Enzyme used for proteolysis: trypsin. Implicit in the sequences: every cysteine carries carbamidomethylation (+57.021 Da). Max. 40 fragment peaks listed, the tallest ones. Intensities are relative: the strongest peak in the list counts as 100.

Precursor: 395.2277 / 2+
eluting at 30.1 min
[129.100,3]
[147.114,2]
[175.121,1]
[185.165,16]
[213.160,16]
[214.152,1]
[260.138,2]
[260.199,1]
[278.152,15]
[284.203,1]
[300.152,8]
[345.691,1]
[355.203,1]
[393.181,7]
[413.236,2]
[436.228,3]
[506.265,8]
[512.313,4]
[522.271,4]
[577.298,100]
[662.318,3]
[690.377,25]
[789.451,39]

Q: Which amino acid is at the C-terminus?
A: K = lysine.

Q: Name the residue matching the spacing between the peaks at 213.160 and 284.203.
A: Spacing 71.043 -> alanine (A), residue mass 71.037.

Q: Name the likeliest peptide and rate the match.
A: VLAIDMK
ID confidence: 0.99

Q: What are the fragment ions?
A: y5 577.30, precursor 789.45, y6 690.38, b2 213.16, a2 185.17, y2 278.15, AID internal 300.15, y4 506.27, y3 393.18, b5 512.31, y1-H2O 129.10, y2-H2O 260.14, y1 147.11, LAID internal 413.24, b3 284.20, y6++ 345.69